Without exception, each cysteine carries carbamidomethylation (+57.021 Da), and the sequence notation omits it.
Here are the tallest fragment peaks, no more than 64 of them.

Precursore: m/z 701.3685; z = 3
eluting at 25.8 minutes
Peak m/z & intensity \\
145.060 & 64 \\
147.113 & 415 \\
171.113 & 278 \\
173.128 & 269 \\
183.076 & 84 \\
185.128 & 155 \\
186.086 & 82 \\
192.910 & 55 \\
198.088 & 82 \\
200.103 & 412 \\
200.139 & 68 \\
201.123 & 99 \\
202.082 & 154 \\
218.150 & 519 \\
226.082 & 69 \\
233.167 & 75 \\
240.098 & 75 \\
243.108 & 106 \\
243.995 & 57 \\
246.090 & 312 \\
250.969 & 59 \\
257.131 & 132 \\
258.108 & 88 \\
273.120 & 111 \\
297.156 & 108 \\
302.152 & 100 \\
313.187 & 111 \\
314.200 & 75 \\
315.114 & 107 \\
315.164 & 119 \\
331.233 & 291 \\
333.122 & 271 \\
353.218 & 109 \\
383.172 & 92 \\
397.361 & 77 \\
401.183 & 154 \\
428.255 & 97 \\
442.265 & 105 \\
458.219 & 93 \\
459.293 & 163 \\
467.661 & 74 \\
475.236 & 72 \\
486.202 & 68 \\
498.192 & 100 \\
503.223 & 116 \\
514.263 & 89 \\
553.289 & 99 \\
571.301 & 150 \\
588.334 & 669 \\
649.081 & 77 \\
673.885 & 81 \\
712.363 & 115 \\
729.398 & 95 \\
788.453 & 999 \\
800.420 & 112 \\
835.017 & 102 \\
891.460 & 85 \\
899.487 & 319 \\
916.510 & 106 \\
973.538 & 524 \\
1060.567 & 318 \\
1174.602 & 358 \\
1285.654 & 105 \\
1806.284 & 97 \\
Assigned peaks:
  147.113 y1
  218.150 y2
  331.233 y3
  459.293 y4
  588.334 y5
  788.453 y7
  916.510 y8
  973.538 y9
  1060.567 y10
  1174.602 y11
  171.113 b2
  302.152 b3
  503.223 b5
  729.398 b7
  200.139 y2-H2O
  201.123 y2-NH3
  442.265 y4-NH3
  571.301 y5-NH3
  899.487 y8-NH3
  1285.654 y12-NH3
  486.202 b5-NH3
  712.363 b7-NH3
  475.236 a5
  145.060 internal SG
  185.128 internal LA
  186.086 internal GQ
  200.103 internal AQ
  202.082 internal NS
  240.098 internal EQ-H2O
  243.108 internal QN
  246.090 internal MN
  258.108 internal EQ
  273.120 internal SGQ
  297.156 internal NSI-H2O
  313.187 internal LAQ
  315.114 internal MNS-H2O
  315.164 internal NSI
  333.122 internal MNS
  401.183 internal AQNS
  428.255 internal NSIL
  458.219 internal QSLE
Plausible peptides:
  GLMNSILAQNSGQSLEQIAK, 99%
Calculated monoisotopic mass: 2101.0838 Da
Matched intensity: 80%
Bonds covered: 14 of 19
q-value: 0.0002
Species: Helicobacter pylori
Stretches of unproven order: G1-L2, N4-S5, A8-Q9, S14-L15

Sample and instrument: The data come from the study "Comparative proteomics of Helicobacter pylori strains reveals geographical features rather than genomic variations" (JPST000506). Sample details: organism: Helicobacter pylori. Peptides were generated by digestion with trypsin.